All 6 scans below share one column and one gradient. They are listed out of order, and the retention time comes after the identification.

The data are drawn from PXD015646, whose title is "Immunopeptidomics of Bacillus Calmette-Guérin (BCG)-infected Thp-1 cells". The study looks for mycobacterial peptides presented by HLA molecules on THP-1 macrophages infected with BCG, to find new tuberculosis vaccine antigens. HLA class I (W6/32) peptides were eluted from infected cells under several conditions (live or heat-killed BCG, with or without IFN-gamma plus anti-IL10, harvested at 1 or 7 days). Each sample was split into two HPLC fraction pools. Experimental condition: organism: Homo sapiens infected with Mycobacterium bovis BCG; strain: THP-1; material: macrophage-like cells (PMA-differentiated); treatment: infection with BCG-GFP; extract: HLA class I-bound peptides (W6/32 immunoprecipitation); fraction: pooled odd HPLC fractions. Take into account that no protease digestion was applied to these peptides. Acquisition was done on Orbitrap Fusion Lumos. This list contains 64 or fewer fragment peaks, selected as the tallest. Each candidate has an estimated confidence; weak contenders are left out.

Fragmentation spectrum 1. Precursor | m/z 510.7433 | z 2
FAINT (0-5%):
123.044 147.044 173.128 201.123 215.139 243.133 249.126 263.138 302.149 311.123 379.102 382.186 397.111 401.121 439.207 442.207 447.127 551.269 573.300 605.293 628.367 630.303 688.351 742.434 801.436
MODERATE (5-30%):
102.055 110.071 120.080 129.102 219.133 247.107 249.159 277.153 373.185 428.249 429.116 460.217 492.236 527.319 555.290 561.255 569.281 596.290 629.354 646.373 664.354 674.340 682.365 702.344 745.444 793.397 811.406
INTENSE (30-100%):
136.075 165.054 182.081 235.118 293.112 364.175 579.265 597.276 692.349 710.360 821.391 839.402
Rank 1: HPFGASIEY (confidence 99%)
Marked peaks:
182.081  y1
311.123  y2
235.118  b2
382.186  b3
439.207  b4
597.276  b6
710.360  b7
839.402  b8
293.112  y2-H2O
364.175  b3-H2O
492.236  b5-H2O
579.265  b6-H2O
692.349  b7-H2O
821.391  b8-H2O
569.281  a6
682.365  a7
811.406  a8
173.128  SI-CO internal
201.123  SI internal
215.139  IE-CO internal
243.133  IE internal
302.149  PFG internal
373.185  PFGA internal
460.217  PFGAS internal
573.300  PFGASI internal
102.055  immonium E
110.071  immonium H
120.080  immonium F
136.075  immonium Y
RT (min): 53.3

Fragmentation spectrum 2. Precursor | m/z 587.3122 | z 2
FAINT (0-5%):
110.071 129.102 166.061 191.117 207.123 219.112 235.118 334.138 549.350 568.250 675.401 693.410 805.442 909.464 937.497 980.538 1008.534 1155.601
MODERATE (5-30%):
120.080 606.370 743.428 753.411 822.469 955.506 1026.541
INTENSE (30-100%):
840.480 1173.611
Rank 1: FADPHGKRVF (confidence 99%)
Marked peaks:
549.350  y4
606.370  y5
743.428  y6
840.480  y7
955.506  y8
1026.541  y9
219.112  b2
334.138  b3
568.250  b5
909.464  b8
1008.534  b9
937.497  y8-H2O
191.117  a2
980.538  a9
1173.611  p
207.123  PH-CO internal
235.118  PH internal
675.401  PHGKRV internal
110.071  immonium H
120.080  immonium F
RT (min): 32.8

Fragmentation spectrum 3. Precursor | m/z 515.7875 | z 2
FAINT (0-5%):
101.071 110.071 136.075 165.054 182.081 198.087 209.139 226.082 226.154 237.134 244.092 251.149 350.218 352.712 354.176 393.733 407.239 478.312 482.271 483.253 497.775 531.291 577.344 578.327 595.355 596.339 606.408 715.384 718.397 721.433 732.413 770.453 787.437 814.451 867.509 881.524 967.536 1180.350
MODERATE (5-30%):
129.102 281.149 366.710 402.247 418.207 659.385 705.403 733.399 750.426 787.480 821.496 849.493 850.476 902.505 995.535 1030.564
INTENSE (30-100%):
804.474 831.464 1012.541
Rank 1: QDKKIHVY (confidence 99%)
Marked peaks:
182.081  y1
281.149  y2
418.207  y3
531.291  y4
659.385  y5
787.480  y6
902.505  y7
244.092  b2
750.426  b6
849.493  b7
770.453  y6-NH3
226.082  b2-H2O
354.176  b3-H2O
482.271  b4-H2O
483.253  b4-NH3
595.355  b5-H2O
596.339  b5-NH3
732.413  b6-H2O
733.399  b6-NH3
366.710  b6-H2O^2
101.071  a1
821.496  a7
1030.564  p
350.218  IHV internal
478.312  KIHV internal
110.071  immonium H
136.075  immonium Y
RT (min): 26.2

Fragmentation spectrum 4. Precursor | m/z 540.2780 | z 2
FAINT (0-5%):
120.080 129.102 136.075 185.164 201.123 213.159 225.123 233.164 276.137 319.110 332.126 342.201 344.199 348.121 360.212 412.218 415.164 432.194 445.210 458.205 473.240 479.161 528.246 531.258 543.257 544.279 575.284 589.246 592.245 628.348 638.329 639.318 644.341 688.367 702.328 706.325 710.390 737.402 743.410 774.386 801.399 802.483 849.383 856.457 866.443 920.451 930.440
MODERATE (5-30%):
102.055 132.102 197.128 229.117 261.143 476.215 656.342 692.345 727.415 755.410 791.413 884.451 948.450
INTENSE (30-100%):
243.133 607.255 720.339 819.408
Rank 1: KM(ox)AEMLVEL (confidence 99%)
Marked peaks:
132.102  y1
261.143  y2
360.212  y3
276.137  b2
476.215  b4
607.255  b5
720.339  b6
819.408  b7
948.450  b8
243.133  y2-H2O
342.201  y3-H2O
412.218  b4-CH4SO
458.205  b4-H2O
543.257  b5-CH4SO
589.246  b5-H2O
656.342  b6-CH4SO
702.328  b6-H2O
755.410  b7-CH4SO
801.399  b7-H2O
884.451  b8-CH4SO
930.440  b8-H2O
692.345  a6
791.413  a7
920.451  a8
185.164  LV-CO internal
201.123  VE-CO internal
213.159  LV internal
229.117  VE internal
332.126  AEM internal
344.199  MLV internal
348.121  M(ox)AE internal
445.210  AEML internal
473.240  EMLV internal
479.161  M(ox)AEM internal
102.055  immonium E
RT (min): 62.3

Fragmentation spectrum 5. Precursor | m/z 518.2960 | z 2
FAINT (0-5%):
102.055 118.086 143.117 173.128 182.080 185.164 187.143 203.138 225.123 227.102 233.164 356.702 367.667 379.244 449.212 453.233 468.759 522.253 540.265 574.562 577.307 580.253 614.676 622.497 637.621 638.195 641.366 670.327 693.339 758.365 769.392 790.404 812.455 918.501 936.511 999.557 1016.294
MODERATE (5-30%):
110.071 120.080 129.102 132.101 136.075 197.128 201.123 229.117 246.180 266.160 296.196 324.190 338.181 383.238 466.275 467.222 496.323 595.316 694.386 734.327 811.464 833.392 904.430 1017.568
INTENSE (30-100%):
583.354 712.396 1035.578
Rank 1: (pyro)-QLVESLHKV (confidence 99%)
Marked peaks:
118.086  y1
246.180  y2
383.238  y3
496.323  y4
583.354  y5
712.396  y6
356.702  y6^2
811.464  y7
225.123  b2
324.190  b3
453.233  b4
540.265  b5
790.404  b7
918.501  b8
694.386  y6-H2O
522.253  b5-H2O
197.128  a2
296.196  a3
1035.578  p
173.128  SL-CO internal
201.123  SL internal
229.117  VE internal
266.160  HK internal
338.181  SLH internal
379.244  LHK internal
466.275  SLHK internal
467.222  ESLH internal
102.055  immonium E
110.071  immonium H
RT (min): 56.2

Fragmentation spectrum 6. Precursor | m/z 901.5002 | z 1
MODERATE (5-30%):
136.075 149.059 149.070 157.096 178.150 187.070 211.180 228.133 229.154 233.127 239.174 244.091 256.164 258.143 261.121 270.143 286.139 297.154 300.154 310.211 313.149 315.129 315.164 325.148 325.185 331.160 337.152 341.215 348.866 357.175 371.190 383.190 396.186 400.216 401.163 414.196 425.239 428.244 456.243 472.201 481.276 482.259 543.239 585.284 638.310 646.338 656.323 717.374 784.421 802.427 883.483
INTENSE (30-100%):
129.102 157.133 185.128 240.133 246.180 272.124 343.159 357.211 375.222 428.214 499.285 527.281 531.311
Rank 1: LAADGVEKV (confidence 99%)
Marked peaks:
246.180  y2
375.222  y3
531.311  y5
646.338  y6
717.374  y7
185.128  b2
256.164  b3
371.190  b4
428.214  b5
527.281  b6
656.323  b7
784.421  b8
357.211  y3-H2O
638.310  b7-H2O
157.133  a2
400.216  a5
499.285  a6
883.483  p-H2O
244.091  ADG internal
272.124  DGV internal
286.139  GVE internal
315.129  AADG internal
343.159  ADGV internal
401.163  DGVE internal
RT (min): 42.4